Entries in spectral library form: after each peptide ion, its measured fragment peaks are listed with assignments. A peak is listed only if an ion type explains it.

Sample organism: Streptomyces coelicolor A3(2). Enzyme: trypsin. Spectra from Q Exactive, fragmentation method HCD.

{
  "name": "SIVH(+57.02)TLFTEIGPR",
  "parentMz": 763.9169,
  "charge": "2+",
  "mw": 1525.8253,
  "x": [110.071, 120.080, 143.116, 158.091, 171.112, 173.127, 175.117, 187.143, 201.121, 215.137, 255.143, 294.153, 296.133, 312.163, 329.193, 442.273, 466.273, 494.269, 595.316, 605.315, 614.321, 663.859, 672.361, 754.913, 819.433, 932.504, 1033.557, 1227.634],
  "ab": [0.399, 0.117, 0.055, 0.070, 0.078, 0.823, 0.205, 0.061, 0.554, 0.064, 0.069, 0.301, 0.233, 0.097, 0.084, 0.277, 0.069, 0.194, 0.191, 0.424, 0.329, 0.114, 0.066, 0.118, 0.188, 0.408, 1.000, 0.243],
  "ann": ["immonium H", "immonium F", "internal-IG-CO", "y1-NH3", "internal-IG", "a2", "y1", "internal-TL-CO", "b2", "internal-TL", "y2-NH3", "internal-VH(+57.02)", "internal-H(+57.02)T", "y3-NH3", "y3", "y4", "a4", "b4", "b5", "y10-H2O++", "y10++", "y11++", "y6", "prec-H2O++", "y7", "y8", "y9", "y10"]
}
Confidence: probable

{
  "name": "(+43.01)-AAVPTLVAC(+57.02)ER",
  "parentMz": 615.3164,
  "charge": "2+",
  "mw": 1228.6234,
  "x": [102.055, 112.086, 115.050, 143.117, 158.091, 169.131, 171.112, 175.118, 181.096, 185.164, 186.086, 187.143, 197.127, 199.106, 213.157, 215.137, 257.158, 285.152, 287.133, 294.178, 304.158, 312.187, 411.257, 535.225, 634.292, 747.376, 848.421, 945.474],
  "ab": [0.048, 0.027, 0.604, 0.038, 0.203, 0.160, 0.125, 0.226, 0.136, 0.034, 0.817, 0.043, 0.077, 0.106, 0.038, 0.046, 0.106, 0.050, 0.028, 0.112, 0.042, 0.042, 0.030, 0.117, 0.169, 0.133, 0.135, 1.000],
  "ann": ["immonium E", "immonium R-NH3", "b1", "internal-AV-CO", "a2", "internal-VP-CO", "internal-AV", "y1", "internal-PT-H2O", "internal-LV-CO", "b2", "internal-TL-CO", "internal-VP", "internal-PT", "internal-LV", "internal-TL", "a3", "b3", "y2-NH3", "internal-PTL-H2O", "y2", "internal-PTL", "internal-VPTL", "y4", "y5", "y6", "y7", "y8"]
}
Confidence: probable